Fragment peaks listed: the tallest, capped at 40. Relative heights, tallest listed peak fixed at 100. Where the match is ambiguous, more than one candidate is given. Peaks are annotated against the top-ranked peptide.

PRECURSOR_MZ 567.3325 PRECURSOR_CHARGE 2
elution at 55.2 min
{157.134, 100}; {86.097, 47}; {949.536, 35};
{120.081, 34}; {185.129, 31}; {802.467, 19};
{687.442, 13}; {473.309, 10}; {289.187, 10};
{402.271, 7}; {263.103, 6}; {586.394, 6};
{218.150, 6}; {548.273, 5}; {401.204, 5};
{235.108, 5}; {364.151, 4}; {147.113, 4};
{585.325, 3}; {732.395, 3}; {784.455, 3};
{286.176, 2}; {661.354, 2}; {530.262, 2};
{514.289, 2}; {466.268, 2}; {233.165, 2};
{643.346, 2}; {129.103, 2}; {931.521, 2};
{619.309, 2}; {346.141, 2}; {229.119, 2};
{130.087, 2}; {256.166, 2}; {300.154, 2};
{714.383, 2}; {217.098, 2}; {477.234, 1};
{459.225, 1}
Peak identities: {"y1": 147.113, "y2": 218.150, "y3": 289.187, "y4": 402.271, "y5": 473.309, "y6": 586.394, "y7": 687.442, "y8": 802.467, "y9": 949.536, "b2": 185.129, "b5": 548.273, "b6": 661.354, "b7": 732.395, "y1-18": 129.103, "y1-17": 130.087, "y8-18": 784.455, "y9-18": 931.521, "y9-18^2": 466.268, "b5-18": 530.262, "b6-18": 643.346, "b7-18": 714.383, "a2": 157.134, "internal FD-28": 235.108, "internal ALA": 256.166, "internal FD": 263.103, "internal TLA": 286.176, "internal FDT-18": 346.141, "internal FDT": 364.151, "internal DTLA": 401.204, "internal IFDT": 477.234, "L/I immonium": 86.097, "F immonium": 120.081}
Best hit: AIFDTLALAAK, 0.99
Elemental formula: C53H88N12O15 | Calculated monoisotopic mass: 1132.6492 Da | Error: +1.1 ppm | Intensity explained: 96% | Bond coverage: 9 of 10 | Source protein: asparaginase (ansB, A0A6L9JHK8) | Protein positions: 273-283 | Observed mass: 1132.650 Da

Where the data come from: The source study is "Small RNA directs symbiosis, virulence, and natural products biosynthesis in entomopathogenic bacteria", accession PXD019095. Taxonomy: Photorhabdus laumondii. Cell pellets lysed in deoxycholate buffer, reduced with TCEP, alkylated with chloroacetamide, trypsin digested, desalted on C18 spin columns; nanoLC C18 30 min gradient on Q Exactive Plus, label-free quantification. Digestion: trypsin.